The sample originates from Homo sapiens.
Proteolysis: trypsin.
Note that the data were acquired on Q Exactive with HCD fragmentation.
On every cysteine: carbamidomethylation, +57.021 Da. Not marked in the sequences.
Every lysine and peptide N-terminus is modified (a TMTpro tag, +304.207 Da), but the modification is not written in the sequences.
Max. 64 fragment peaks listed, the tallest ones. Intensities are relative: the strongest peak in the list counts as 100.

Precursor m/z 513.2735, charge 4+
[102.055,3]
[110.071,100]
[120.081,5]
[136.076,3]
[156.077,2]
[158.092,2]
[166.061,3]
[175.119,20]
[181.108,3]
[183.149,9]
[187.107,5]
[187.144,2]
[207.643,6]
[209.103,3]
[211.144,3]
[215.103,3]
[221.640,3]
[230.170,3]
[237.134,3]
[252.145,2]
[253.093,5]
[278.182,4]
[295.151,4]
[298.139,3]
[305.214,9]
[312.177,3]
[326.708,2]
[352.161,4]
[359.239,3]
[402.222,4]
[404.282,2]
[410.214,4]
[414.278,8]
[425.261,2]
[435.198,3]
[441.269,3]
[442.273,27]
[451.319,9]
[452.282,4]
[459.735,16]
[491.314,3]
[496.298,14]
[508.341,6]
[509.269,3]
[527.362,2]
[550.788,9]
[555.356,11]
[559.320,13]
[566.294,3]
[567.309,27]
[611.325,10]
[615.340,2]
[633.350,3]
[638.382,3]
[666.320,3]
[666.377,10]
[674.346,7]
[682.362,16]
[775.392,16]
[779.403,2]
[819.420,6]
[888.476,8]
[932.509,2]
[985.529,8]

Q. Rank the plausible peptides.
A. FDVHDVTLHADAIHR (very high, 99%)

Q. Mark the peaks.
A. 175.119 y1 +R, 312.177 y2 +H, 425.261 y3 +I, 496.298 y4 +A, 611.325 y5 +D, 682.362 y6 +A, 819.420 y7 +H, 410.214 y7++, 932.509 y8 +L, 452.282 b1 +F, 567.309 b2 +D, 666.377 b3 +V, 402.222 b4++ +H, 459.735 b5++ +D, 509.269 b6++ +V, 158.092 y1-NH3, 295.151 y2-NH3, 550.788 b7-H2O++, 638.382 a3, 181.108 int(HA-CO), 187.107 int(DV-CO), 209.103 int(HA), 215.103 int(DV), 237.134 int(VH), 253.093 int(HD), 352.161 int(DVH), 110.071 Imm-H, 120.081 Imm-F, 305.214 whole tag